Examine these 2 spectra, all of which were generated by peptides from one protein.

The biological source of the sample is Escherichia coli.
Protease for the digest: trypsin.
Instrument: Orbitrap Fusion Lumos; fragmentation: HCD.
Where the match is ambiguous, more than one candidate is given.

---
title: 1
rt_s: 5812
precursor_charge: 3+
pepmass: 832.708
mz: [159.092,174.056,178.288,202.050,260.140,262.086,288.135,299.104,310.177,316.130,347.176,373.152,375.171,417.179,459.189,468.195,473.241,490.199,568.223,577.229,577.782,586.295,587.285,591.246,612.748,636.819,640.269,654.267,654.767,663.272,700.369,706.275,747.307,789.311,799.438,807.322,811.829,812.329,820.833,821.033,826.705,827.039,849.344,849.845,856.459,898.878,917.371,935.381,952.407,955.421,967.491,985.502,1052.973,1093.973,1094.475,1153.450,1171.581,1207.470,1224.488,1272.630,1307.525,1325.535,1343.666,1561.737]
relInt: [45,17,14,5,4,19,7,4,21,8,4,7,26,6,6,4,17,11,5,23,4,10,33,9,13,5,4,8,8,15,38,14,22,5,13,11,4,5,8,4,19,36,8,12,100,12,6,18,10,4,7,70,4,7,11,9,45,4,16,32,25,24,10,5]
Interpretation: M[Oxidation]NIDTDTQW[Dioxidation]ATWEGVLNYYK
Assignment confidence: strong
Not ruled out: none
Peak annotations: 159.092 (imm(W)), 260.140 (internal TW-CO), 262.086 (b2), 288.135 (internal TW), 310.177 (y2), 316.130 (internal WE), 347.176 (a3), 373.152 (internal WEG), 375.171 (b3), 417.179 (internal TWE), 473.241 (y3), 490.199 (b4), 577.782 (y9-NH3^2), 586.295 (y9^2), 587.285 (y4), 591.246 (b5), 636.819 (y10^2), 700.369 (y5), 706.275 (b6), 789.311 (b7-H2O), 799.438 (y6), 807.322 (b7), 826.705 (prec-H2O^3), 827.039 (prec-NH3^3), 856.459 (y7), 917.371 (b8-H2O), 935.381 (b8), 967.491 (y8-H2O), 985.502 (y8), 1052.973 (y17-NH3^2), 1153.450 (b9), 1171.581 (y9), 1207.470 (b10-NH3), 1224.488 (b10), 1272.630 (y10), 1307.525 (b11-H2O), 1325.535 (b11), 1343.666 (y11), 1561.737 (y12)

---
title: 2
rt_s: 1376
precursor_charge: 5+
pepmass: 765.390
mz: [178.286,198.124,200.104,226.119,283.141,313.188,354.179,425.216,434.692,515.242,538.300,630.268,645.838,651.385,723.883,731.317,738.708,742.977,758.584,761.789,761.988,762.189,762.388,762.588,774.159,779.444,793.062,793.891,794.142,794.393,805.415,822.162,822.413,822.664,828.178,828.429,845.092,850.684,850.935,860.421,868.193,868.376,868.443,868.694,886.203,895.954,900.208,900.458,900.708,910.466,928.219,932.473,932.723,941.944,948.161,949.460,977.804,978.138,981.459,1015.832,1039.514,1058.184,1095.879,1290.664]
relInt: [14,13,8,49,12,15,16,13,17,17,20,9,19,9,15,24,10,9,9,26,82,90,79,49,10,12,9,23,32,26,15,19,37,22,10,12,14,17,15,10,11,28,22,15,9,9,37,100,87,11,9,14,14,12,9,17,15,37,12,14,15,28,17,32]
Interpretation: PQGAAILGAISGAHHVHQMAEHYGVPVILHTDHC[Carbamidomethyl]AK
Assignment confidence: very strong
Not ruled out: none
Peak annotations: 198.124 (a2), 200.104 (internal GAA), 226.119 (b2), 283.141 (b3), 313.188 (internal GAAI), 354.179 (b4), 425.216 (b5), 434.692 (y7^2), 515.242 (y4), 538.300 (b6), 630.268 (y5), 645.838 (y11^2), 651.385 (b7), 723.883 (y13^2), 731.317 (y6), 738.708 (b22^3), 761.789 (prec-H2O^5), 761.988 (prec-NH3^5), 762.189 (prec-NH3^5 M+1), 762.388 (prec-NH3^5 M+2), 762.588 (prec-NH3^5 M+3), 779.444 (b9), 793.062 (b23^3), 805.415 (y14^2), 845.092 (b25^3), 860.421 (y22^3), 868.376 (y7), 910.466 (b27^3), 948.161 (b28^3), 977.804 (y26^3), 978.138 (y26^3 M+1), 981.459 (y8), 1039.514 (y18^2), 1058.184 (y29^3), 1095.879 (y30^3), 1290.664 (y11)

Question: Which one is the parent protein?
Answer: Fructose-bisphosphate aldolase class 2 (fbaA, P0AB72).

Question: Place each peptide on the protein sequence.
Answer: PQGAAILGAISGAHHVHQMAEHYGVPVILHTDHCAK (79-114), MNIDTDTQWATWEGVLNYYK (286-305).

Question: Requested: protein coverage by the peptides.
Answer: Covered: 56 of 359 residues = 16%.